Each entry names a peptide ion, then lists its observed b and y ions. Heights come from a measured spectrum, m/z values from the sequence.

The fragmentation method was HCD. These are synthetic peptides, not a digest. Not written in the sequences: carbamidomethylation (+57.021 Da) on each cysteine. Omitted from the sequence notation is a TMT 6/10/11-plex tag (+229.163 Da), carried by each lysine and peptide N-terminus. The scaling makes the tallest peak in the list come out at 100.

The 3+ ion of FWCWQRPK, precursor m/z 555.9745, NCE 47
pico 237.1679 intens. 4 y2^2
pico 376.2757 intens. 42 y1
pico 377.2386 intens. 66 b1
pico 379.2477 intens. 3 y4^2
pico 473.3285 intens. 100 y2
pico 552.3027 intens. 4 y6^2
pico 563.3179 intens. 30 b2
pico 645.3423 intens. 7 y7^2
pico 723.3486 intens. 27 b3
pico 909.4279 intens. 4 b4
pico 943.5675 intens. 3 y5
pico 1037.4865 intens. 3 b5
pico 1103.5981 intens. 3 y6

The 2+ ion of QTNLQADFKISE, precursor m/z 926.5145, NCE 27
pico 358.2288 intens. 28 b1
pico 459.2765 intens. 16 b2
pico 573.3194 intens. 15 b3
pico 686.4034 intens. 17 b4
pico 705.4344 intens. 8 y4
pico 752.9298 intens. 72 b9^2
pico 809.4719 intens. 100 b10^2
pico 814.4620 intens. 29 b5
pico 852.5028 intens. 87 y5
pico 852.9879 intens. 65 b11^2
pico 885.4991 intens. 17 b6
pico 967.5298 intens. 14 y6
pico 1000.5261 intens. 92 b7
pico 1038.5669 intens. 24 y7
pico 1147.5945 intens. 16 b8
pico 1166.6255 intens. 26 y8
pico 1279.7096 intens. 15 y9
pico 1393.7524 intens. 16 y10
pico 1494.8002 intens. 41 y11

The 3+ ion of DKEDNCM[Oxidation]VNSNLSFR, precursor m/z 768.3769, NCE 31
pico 175.1190 intens. 12 y1
pico 345.1971 intens. 12 b1
pico 416.2525 intens. 12 b3^2
pico 473.7659 intens. 100 b4^2
pico 530.7874 intens. 12 b5^2
pico 610.8027 intens. 18 b6^2
pico 684.3204 intens. 12 b7^2
pico 723.3784 intens. 12 y6
pico 837.4213 intens. 18 y7
pico 936.4897 intens. 12 y8
pico 947.9556 intens. 12 b12^2
pico 1357.5988 intens. 12 y11

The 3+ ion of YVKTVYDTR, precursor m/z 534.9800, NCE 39
pico 175.1190 intens. 9 y1
pico 276.1666 intens. 100 y2
pico 393.2336 intens. 5 b1
pico 425.2836 intens. 3 b3^2
pico 475.8074 intens. 7 b4^2
pico 492.3019 intens. 3 b2
pico 525.3416 intens. 8 b5^2
pico 605.8533 intens. 1 y8^2
pico 606.8733 intens. 3 b6^2
pico 664.3867 intens. 37 b7^2
pico 714.9106 intens. 1 b8^2

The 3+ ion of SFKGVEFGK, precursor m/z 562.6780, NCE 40
pico 317.2022 intens. 59 b1
pico 376.2757 intens. 46 y1
pico 411.2679 intens. 17 b3^2
pico 433.2972 intens. 86 y2
pico 439.7787 intens. 43 b4^2
pico 464.2707 intens. 29 b2
pico 489.3128 intens. 43 b5^2
pico 553.8342 intens. 74 b6^2
pico 580.3656 intens. 100 y3
pico 611.8817 intens. 23 y7^2
pico 627.3683 intens. 16 b7^2
pico 655.8791 intens. 14 b8^2
pico 685.4158 intens. 32 y8^2
pico 709.4082 intens. 81 y4
pico 808.4766 intens. 15 y5
pico 865.4981 intens. 85 y6
pico 878.5500 intens. 12 b4
pico 977.6184 intens. 11 b5
pico 1106.6610 intens. 18 b6
pico 1253.7294 intens. 4 b7

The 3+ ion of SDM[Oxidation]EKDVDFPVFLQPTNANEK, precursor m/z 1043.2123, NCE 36
pico 317.2022 intens. 3 b1
pico 376.2757 intens. 24 y1
pico 432.2292 intens. 12 b2
pico 501.7745 intens. 8 y7^2
pico 505.3183 intens. 12 y2
pico 533.2862 intens. 2 b5^2
pico 590.7996 intens. 14 b6^2
pico 619.3613 intens. 20 y3
pico 640.3339 intens. 3 b7^2
pico 690.3984 intens. 13 y4
pico 697.8474 intens. 47 b8^2
pico 708.3072 intens. 1 b4
pico 771.3815 intens. 24 b9^2
pico 804.4413 intens. 14 y5
pico 819.9079 intens. 12 b10^2
pico 869.4421 intens. 21 b11^2
pico 905.4890 intens. 10 y6
pico 942.9763 intens. 16 b12^2
pico 999.5184 intens. 6 b13^2
pico 1002.5417 intens. 100 y7
pico 1032.0360 intens. 6 y16^2
pico 1063.5476 intens. 3 b14^2
pico 1130.6003 intens. 11 y8
pico 1180.5920 intens. 3 b6
pico 1243.6843 intens. 9 y9
pico 1279.6604 intens. 1 b7
pico 1390.7528 intens. 6 y10
pico 1394.6874 intens. 4 b8
pico 1489.8212 intens. 2 y11
pico 1541.7557 intens. 3 b9
pico 1586.8740 intens. 3 y12
pico 1733.9424 intens. 1 y13